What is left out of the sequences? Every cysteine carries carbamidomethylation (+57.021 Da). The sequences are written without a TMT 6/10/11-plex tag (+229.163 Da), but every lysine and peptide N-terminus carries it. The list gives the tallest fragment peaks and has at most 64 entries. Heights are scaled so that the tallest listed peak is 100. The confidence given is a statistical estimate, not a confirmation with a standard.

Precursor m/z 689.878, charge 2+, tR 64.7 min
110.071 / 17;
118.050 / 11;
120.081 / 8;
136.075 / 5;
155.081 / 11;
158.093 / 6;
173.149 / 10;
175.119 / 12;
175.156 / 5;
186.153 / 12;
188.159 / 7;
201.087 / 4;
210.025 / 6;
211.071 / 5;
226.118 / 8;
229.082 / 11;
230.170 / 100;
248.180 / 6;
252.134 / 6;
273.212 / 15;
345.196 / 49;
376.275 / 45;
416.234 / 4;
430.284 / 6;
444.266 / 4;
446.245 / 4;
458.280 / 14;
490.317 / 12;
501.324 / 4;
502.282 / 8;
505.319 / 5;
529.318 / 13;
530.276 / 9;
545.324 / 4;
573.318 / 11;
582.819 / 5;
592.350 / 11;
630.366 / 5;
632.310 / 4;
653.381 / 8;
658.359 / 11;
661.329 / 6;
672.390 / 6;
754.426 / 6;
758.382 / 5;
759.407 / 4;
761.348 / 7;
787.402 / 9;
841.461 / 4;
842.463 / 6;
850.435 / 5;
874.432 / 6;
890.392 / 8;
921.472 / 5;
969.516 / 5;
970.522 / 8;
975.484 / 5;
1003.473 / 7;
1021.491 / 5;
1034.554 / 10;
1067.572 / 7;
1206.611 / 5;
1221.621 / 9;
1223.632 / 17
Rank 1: DLAEESEK
Est. probability: 99%
Molecular formula: C53[13C]8H101N11[15N]2O22
Bond coverage: 7 of 7
Source protein: Protein KHNYN (KHNYN, O15037)
Measured neutral mass: 1377.741 Da
Residues whose order the peaks leave open: none
Peaks accounted for: cleaved tag = 230.17, b1 = 345.20, y1 = 376.28, a2 = 430.28, b2 = 458.28, a3 = 501.32, y2 = 505.32, b3 = 529.32, y3 = 592.35, a4 = 630.37, b4 = 658.36, a5 = 759.41, b5 = 787.40, y5 = 850.44, b6 = 874.43, y6 = 921.47, a7 = 975.48, b7 = 1003.47, y7 = 1034.55

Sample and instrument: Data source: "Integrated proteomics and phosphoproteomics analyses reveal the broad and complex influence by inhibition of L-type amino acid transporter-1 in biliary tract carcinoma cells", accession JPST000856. The sample was sourced from Homo sapiens. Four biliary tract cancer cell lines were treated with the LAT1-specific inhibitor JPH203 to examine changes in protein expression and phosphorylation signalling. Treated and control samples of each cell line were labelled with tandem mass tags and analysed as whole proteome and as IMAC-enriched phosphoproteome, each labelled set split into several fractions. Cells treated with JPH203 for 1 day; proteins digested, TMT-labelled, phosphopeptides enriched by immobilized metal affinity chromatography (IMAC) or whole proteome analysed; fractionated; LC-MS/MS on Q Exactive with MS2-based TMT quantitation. Recorded for this sample: strain: KKU-055; material: biliary tract cancer cells; extract: whole proteome. The digest was prepared with trypsin. MS instrument: Q Exactive.